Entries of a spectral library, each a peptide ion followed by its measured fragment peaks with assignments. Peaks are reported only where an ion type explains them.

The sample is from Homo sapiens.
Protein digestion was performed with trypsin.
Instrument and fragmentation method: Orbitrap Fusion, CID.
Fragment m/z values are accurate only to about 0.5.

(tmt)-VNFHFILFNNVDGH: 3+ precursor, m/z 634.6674
1029.54/10%[y9 isotope] 1028.47/15%[y9] 916.50/15%[y8 isotope] 915.38/34%[y8] 874.14/16%[b13^2] 845.68/34%[b12^2] 803.35/15%[y7 isotope] 802.30/39%[y7]
727.28/20%[b4] 681.48/12%[b9^2] 655.13/17%[y6] 624.48/19%[b8^2] 591.33/15%[b3 isotope] 590.33/30%[b3] 550.98/84%[b7^2] 494.52/89%[b6^2]
437.87/100%[b5^2] 364.37/60%[b4^2]
Estimated confidence: almost certain

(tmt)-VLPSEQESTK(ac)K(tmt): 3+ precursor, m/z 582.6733
1013.57/9%[b7 isotope] 1012.52/17%[b7] 883.59/15%[b6] 863.57/6%[y5] 755.38/14%[b5] 734.37/14%[y4] 685.98/22%[b10^2] 677.02/100%[b10-H2O^2]
647.42/14%[y3] 626.39/6%[b4] 546.46/60%[y2] 506.93/46%[b7^2] 496.28/6%[y6^2] 442.37/32%[b2 or b6^2] 432.35/8%[y5^2] 377.26/9%[y1 isotope]
376.25/97%[y1] 367.77/21%[y4^2]
Estimated confidence: almost certain

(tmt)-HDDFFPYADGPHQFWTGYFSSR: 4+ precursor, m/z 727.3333
1008.94/100%[y17^2] 952.42/7%[b14^2] 892.60/14%[b5 isotope] 891.44/27%[b5] 878.43/7%[y15^2] 817.26/6%[y7] 804.56/10%[b18^3] 785.37/9%[y13^2]
744.31/19%[b4] 716.12/31%[y6] 673.00/82%[y17^3] 597.28/11%[b3] 496.28/6%[y4] 446.22/12%[b5^2] 372.83/9%[b4^2]
Estimated confidence: almost certain

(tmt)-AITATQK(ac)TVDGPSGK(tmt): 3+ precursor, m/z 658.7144
1086.60/2%[b8] 985.59/5%[b7] 888.54/3%[y7] 816.72/2%[b6 isotope] 815.58/4%[b6] 790.45/7%[y6 isotope] 789.48/30%[y6] 771.43/11%[b13^2 or y6-H2O]
687.54/3%[b5] 679.61/17%[b11^2] 675.42/6%[y5 isotope] 674.37/16%[y5] 618.33/8%[y4 isotope] 617.33/27%[y4] 599.45/3%[y4-H2O] 593.54/16%[b9^2]
586.45/4%[b4] 584.59/100%[b9-H2O^2] 544.08/23%[b8^2] 534.78/18%[b8-H2O^2] 495.47/3%[y8^2] 493.50/18%[b7^2] 444.67/3%[y7^2] 433.33/12%[y2]
414.35/3%[b2] 376.19/4%[y1] 337.72/4%[y5^2] 309.34/8%[y4^2]
Estimated confidence: almost certain